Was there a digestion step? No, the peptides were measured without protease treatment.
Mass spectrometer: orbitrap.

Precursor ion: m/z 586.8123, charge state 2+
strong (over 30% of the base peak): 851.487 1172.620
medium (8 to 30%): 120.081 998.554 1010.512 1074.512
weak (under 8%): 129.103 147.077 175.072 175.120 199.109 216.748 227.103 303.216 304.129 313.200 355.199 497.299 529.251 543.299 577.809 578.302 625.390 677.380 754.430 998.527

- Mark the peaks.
  175.120 y1 +R | 303.216 y2 +K | 497.299 y4 +GH | 625.390 y5 +K | 313.200 y5^2+ | 754.430 y6 +E | 851.487 y7 +P | 998.554 y8 +F | 543.299 y9^2+ +S | 175.072 b2 +SS | 304.129 b3-H2O | 147.077 a2 | 577.809 precursor-H2O^2+ | 578.302 precursor-NH3^2+ | 1172.620 precursor | 199.109 internal PE-CO | 227.103 internal PE | 355.199 internal PEK | 677.380 internal PEKGHK | 120.081 F immonium

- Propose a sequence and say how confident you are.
  SSFPEKGHKR, probability 0.99

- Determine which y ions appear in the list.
  y1, y2, y4, y5, y6, y7, y8 and y9.

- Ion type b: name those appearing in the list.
  b2.

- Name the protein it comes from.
  Transmembrane protein 69 (TMEM69, Q5SWH9), residues 234 to 243.

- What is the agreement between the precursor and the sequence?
  Theoretical m/z 586.8122; mass error +0.2 ppm.